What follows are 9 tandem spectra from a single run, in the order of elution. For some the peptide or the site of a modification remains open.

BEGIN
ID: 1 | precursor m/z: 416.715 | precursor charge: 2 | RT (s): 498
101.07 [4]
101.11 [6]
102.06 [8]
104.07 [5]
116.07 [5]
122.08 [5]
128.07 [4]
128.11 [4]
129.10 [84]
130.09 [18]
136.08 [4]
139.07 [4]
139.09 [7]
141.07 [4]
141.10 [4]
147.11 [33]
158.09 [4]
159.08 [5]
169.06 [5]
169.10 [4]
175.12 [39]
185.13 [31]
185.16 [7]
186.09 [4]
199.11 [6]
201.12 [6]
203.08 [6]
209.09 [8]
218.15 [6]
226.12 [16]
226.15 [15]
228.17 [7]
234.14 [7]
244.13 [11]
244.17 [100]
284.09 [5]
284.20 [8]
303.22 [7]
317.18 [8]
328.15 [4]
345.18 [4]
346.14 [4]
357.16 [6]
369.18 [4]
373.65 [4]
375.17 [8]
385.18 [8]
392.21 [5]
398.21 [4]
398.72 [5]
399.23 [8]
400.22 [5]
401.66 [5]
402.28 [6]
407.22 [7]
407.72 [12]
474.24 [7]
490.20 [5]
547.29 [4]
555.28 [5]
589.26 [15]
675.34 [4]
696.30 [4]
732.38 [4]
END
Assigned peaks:
101.11	K immonium
129.10	y1-18
130.09	y1-17
147.11	y1
226.12	b2-18
226.15	y2-18
244.13	b2
244.17	y2
346.14	int. MVD
357.16	b3-18
375.17	b3
474.24	b4
589.26	b5
Hits: {"DKMVDPK": 0.70, "something unlisted": 0.30}
Measured neutral mass: 831.415 Da

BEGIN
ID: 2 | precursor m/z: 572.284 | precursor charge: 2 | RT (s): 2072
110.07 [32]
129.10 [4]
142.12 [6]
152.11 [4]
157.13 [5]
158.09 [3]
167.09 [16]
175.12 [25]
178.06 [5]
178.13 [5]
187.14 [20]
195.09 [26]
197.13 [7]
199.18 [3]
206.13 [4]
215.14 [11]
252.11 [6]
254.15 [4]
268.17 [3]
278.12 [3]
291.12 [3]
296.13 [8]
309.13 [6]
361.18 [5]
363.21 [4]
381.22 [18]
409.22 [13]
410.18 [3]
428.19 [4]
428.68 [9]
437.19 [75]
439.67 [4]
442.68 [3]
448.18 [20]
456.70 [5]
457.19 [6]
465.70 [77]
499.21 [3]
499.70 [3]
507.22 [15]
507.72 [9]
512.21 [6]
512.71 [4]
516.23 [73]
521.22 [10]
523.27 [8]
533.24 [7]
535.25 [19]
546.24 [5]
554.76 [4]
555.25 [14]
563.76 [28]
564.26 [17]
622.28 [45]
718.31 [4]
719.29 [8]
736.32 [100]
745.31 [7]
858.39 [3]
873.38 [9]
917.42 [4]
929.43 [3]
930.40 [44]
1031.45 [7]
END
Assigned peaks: no ion series assigned
Hits: unidentified
Measured neutral mass: 1142.553 Da

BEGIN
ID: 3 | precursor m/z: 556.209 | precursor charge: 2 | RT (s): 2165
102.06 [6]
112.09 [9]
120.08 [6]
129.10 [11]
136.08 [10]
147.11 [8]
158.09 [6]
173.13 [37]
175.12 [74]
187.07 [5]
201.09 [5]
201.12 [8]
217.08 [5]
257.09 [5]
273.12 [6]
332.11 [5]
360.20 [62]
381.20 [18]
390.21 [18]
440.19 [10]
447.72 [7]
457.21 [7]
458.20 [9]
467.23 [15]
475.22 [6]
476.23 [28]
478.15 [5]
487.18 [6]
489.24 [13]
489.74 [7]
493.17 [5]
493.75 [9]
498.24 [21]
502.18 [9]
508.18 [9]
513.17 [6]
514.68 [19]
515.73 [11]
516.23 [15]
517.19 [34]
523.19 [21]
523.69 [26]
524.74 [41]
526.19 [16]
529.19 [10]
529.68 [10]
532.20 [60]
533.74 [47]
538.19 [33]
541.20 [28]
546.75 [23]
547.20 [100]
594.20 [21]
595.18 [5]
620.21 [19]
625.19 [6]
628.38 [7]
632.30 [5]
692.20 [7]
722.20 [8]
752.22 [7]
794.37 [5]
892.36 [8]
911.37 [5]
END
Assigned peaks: no ion series assigned
Hits: no reliable match
Measured neutral mass: 1110.403 Da

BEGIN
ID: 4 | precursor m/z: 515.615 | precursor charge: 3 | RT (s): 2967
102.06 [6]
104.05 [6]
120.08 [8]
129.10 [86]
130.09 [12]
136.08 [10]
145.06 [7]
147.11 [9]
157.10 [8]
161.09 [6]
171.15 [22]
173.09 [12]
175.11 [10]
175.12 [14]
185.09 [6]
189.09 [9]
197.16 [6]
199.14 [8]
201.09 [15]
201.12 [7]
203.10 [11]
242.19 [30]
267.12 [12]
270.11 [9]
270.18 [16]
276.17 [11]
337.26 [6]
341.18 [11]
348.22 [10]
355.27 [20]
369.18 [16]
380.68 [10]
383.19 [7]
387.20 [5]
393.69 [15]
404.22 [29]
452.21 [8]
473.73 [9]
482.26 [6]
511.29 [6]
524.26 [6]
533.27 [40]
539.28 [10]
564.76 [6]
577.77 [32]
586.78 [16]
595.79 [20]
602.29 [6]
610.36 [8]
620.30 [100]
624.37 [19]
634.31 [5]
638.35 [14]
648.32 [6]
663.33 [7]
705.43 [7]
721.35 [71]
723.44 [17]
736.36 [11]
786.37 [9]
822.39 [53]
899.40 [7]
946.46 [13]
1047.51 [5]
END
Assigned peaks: no ion series assigned
Hits: none found
Measured neutral mass: 1543.823 Da

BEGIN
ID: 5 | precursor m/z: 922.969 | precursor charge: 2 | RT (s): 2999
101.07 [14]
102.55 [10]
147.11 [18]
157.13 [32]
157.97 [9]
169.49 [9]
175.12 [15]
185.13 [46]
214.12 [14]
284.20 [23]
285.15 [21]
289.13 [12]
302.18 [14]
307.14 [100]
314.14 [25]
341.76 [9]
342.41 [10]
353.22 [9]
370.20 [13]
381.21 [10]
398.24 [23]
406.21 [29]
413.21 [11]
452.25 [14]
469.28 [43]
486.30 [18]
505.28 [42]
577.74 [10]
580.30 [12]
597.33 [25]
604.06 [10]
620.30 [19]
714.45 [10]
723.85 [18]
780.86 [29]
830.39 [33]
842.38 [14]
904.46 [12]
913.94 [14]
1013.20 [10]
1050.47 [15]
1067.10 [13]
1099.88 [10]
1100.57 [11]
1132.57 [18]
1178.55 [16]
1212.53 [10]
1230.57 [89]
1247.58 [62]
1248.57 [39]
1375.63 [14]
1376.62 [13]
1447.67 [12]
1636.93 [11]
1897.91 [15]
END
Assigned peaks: no ion series assigned
Hits: unidentified
Measured neutral mass: 1843.923 Da

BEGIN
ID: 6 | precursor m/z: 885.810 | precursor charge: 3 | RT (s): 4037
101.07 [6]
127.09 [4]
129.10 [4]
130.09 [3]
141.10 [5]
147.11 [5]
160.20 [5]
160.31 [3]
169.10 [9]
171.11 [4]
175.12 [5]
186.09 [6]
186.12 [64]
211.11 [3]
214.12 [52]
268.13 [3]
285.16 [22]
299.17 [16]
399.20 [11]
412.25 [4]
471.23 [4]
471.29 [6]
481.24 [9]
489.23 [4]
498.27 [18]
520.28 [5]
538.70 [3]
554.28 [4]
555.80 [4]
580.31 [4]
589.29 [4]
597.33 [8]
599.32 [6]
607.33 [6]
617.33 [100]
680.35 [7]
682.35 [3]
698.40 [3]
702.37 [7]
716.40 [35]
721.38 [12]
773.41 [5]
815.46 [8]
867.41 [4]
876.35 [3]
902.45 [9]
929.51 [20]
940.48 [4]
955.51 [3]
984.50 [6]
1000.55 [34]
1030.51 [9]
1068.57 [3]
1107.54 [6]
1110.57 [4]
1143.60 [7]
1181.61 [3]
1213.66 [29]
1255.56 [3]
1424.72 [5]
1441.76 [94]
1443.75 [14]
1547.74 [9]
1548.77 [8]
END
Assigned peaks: no ion series assigned
Hits: none found
Measured neutral mass: 2654.408 Da

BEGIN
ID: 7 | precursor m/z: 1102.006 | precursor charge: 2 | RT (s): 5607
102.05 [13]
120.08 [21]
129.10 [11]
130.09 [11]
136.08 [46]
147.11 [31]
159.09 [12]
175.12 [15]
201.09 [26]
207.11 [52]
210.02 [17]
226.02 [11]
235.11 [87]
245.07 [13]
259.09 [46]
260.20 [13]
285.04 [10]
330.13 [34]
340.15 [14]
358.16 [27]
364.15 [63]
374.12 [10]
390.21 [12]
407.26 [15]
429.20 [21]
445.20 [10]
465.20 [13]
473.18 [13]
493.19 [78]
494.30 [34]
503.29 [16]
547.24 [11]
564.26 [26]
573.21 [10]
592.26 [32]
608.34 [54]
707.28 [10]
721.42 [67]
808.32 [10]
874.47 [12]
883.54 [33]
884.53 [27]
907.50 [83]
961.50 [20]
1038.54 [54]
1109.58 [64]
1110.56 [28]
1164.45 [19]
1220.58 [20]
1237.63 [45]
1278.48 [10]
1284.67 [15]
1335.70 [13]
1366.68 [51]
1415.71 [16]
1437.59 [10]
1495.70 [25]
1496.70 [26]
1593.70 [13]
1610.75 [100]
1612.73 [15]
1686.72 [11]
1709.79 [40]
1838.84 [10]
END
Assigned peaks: no ion series assigned
Hits: none found
Measured neutral mass: 2201.997 Da

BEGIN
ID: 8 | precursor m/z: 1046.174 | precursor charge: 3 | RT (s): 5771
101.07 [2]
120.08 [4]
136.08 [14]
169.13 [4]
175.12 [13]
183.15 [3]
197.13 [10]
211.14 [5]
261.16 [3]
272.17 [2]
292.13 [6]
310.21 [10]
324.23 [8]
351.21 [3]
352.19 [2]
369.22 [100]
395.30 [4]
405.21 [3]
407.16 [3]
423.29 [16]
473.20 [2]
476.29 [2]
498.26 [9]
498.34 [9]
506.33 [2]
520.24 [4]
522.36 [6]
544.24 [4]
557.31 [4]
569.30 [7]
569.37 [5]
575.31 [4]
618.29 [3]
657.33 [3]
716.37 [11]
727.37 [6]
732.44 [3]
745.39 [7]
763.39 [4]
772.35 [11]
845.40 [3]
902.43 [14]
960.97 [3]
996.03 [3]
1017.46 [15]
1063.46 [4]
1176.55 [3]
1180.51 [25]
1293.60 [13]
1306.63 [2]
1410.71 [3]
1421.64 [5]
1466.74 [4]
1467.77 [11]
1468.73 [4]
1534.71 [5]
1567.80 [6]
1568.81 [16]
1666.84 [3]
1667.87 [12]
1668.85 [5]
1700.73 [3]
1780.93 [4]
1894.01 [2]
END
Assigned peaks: no ion series assigned
Hits: unidentified
Measured neutral mass: 3135.500 Da
Seems to contain ions of: VPIIVTGNDFSTLYAPLIR, 2+, precursor 1045.09. Ions: y1 175.12, b2 197.13, b3 310.21, b4 423.29, y4 498.34, b5 522.36, y5 569.37, y6 732.44, y14 1567.80

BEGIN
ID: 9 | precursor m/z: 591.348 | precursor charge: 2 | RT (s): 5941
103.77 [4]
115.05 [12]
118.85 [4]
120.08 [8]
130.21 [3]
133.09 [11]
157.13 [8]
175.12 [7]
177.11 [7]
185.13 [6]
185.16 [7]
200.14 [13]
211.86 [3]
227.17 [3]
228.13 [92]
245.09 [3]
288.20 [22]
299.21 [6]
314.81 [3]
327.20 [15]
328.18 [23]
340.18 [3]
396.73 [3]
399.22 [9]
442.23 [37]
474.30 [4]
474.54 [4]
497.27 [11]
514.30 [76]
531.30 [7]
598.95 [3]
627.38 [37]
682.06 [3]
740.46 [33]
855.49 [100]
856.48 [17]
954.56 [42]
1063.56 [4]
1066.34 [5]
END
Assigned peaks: no ion series assigned
Hits: no confident match
Measured neutral mass: 1180.681 Da

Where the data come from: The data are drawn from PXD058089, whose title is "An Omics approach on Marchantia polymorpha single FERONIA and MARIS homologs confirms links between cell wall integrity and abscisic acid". Sample: Marchantia polymorpha. The peptides result from digestion with trypsin. Mass spectrometer: Q Exactive Plus. Fragmentation method: HCD.